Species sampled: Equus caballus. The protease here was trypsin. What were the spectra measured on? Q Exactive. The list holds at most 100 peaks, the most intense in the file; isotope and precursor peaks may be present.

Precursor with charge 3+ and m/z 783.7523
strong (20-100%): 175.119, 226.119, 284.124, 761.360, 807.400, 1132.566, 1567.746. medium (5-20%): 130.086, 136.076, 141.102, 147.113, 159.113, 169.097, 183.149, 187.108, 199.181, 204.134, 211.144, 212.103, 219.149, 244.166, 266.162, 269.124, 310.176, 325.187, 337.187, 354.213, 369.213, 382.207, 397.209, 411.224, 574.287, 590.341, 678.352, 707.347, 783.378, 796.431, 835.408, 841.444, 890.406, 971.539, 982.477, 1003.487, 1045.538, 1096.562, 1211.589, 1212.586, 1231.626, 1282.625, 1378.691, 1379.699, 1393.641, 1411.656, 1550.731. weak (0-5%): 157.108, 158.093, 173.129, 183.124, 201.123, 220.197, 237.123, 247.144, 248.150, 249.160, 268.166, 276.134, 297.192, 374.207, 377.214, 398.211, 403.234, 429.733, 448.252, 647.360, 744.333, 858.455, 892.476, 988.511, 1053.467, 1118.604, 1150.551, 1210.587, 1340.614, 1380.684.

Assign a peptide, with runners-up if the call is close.
HKPQVPNGIFVSGFGPLYTYK (99%)

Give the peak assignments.
130.086 y1-NH3+
136.076 Imm-Y
147.113 y1+
248.150 b2-H2O+
266.162 b2+
268.166 internal-GPL
269.124 internal-PNG
310.176 y2+
325.187 internal-PQV
354.213 internal-KPQ
374.207 internal-PLY
382.207 internal-PNGI
411.224 y3+
429.733 b8++
574.287 y4+
590.341 b5+
841.444 y7+
858.455 b8+
971.539 b9+
988.511 y8+
1045.538 y9+
1118.604 b10+
1132.566 y10+
1231.626 y11+
1378.691 y12+

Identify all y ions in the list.
y1, y2, y3, y4, y7, y8, y9, y10, y11 and y12.

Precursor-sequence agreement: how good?
The calculated m/z is 783.7512, so the error is +1.4 ppm.

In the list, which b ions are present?
b2, b5, b8, b9 and b10.

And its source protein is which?
Complement component 4 binding protein alpha (C4BPA, A0A3Q2HVB6), residues 358 to 378.